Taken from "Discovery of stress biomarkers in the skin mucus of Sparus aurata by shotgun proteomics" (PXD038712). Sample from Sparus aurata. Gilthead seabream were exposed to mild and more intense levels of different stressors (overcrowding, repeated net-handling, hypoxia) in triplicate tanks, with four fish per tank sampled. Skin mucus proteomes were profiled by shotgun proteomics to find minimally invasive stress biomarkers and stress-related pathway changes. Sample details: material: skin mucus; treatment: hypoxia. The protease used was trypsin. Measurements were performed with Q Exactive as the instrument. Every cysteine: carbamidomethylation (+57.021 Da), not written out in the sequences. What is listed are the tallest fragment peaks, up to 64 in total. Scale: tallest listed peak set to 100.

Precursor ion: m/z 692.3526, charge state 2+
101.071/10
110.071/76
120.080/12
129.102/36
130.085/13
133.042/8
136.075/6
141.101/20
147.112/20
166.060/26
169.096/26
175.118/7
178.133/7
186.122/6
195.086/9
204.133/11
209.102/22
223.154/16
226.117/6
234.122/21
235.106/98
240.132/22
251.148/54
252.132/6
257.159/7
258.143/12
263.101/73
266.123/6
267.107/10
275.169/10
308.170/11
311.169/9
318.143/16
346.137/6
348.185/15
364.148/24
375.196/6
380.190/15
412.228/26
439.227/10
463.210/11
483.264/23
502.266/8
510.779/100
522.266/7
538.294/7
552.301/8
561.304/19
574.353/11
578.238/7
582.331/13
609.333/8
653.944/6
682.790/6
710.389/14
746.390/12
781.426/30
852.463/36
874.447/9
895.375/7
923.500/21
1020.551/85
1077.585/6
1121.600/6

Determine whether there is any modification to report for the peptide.
Negative.

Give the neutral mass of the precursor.
1382.691 Da, found by subtracting 1.00728 from the m/z and multiplying the difference by 2.

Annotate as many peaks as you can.
y1 = 147.112 | y2 = 275.169 | y3 = 412.228 | y4 = 483.264 | y5 = 582.331 | y6 = 710.389 | y7 = 781.426 | y8 = 852.463 | y9 = 923.500 | y10 = 1020.551 | y10++ = 510.779 | y11 = 1121.600 | y11++ = 561.304 | b2 = 263.101 | b3 = 364.148 | y1-H2O = 129.102 | y1-NH3 = 130.085 | y2-H2O = 257.159 | y2-NH3 = 258.143 | y10-NH3++ = 502.266 | y11-H2O++ = 552.301 | b3-H2O = 346.137 | a2 = 235.106 | int. PA-CO = 141.101 | int. PA = 169.096 | int. AH = 209.102 | int. PAA = 240.132 | int. HQ = 266.123 | int. VAH = 308.170 | int. PAAA = 311.169 | int. PAAAQ = 439.227 | int. PAAAQV = 538.294 | immonium Q = 101.071 | immonium H = 110.071 | immonium F = 120.080

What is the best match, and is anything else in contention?
DFTPAAAQVAHQK
P(correct): 0.99

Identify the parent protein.
Death-associated protein (DAP, A0A671VVP4), residues 70 to 82.

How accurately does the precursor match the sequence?
The calculated m/z is 692.3544, so the error is -2.6 ppm.

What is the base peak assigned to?
That peak, m/z 510.779, is y10++: the last 10 residues (PAAAQVAHQK), charge 2+.

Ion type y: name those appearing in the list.
y1, y2, y3, y4, y5, y6, y7, y8, y9, y10 and y11.